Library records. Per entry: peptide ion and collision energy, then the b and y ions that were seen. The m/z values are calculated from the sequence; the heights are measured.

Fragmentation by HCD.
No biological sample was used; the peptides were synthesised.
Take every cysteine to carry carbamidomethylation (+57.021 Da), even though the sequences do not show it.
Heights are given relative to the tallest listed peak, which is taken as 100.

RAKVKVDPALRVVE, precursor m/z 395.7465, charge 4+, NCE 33
148.0604 37 y1
247.1288 4 y2
266.5046 15 b7+++
292.2056 19 b5++
298.8555 8 b8+++
341.7398 19 b6++
356.2405 6 b3
399.2532 90 b7++
412.2629 100 b11+++
445.2857 12 b12+++
447.7796 21 b8++
455.3089 9 b4
478.3085 5 b13+++
483.2982 16 b9++
502.2984 17 y4
539.8402 4 b10++
583.4039 8 b5
615.3824 43 y5
617.8907 5 b11++
667.4250 3 b12++
682.4722 4 b6
686.4196 4 y6
783.4723 2 y7
797.4992 7 b7

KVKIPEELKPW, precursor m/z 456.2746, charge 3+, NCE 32
205.0972 10 y1
228.1707 26 b2
283.7049 4 b5++
302.1499 100 y2
348.2262 1 b6++
356.2656 6 b3
412.7475 1 b7++
430.2449 18 y3
449.7371 41 y7++
469.3497 11 b4
506.2791 4 y8++
543.3289 10 y4
570.3266 4 y9++
619.8608 6 y10++
672.3715 17 y5
801.4141 10 y6
824.4876 2 b7
898.4669 26 y7
937.5717 5 b8
1011.5510 5 y8

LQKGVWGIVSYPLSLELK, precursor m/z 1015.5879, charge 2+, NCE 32
147.1128 15 y1
242.1499 71 b2
260.1969 34 y2
389.2395 37 y3
427.2664 15 b4
502.3235 8 y4
526.3348 63 b5
589.3555 27 y5
712.4141 49 b6
764.9297 8 b14++
769.4355 8 b7
799.4924 100 y7
882.5196 15 b8
895.0165 68 y16++
962.5557 32 y8
981.5880 15 b9
1049.5878 59 y9
1148.6561 39 y10
1231.6833 14 b11
1261.7402 14 y11
1318.7617 63 y12
1504.8409 54 y13

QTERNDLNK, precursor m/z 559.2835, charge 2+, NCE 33
147.1128 56 y1
230.1135 6 b2
261.1557 57 y2
372.6672 9 b6++
374.2398 22 y3
486.2307 6 b8++
489.2667 7 y4
515.2573 5 b4
629.3002 7 b5
744.3271 100 b6
857.4112 53 b7
888.4534 14 y7
971.4541 41 b8
989.5010 25 y8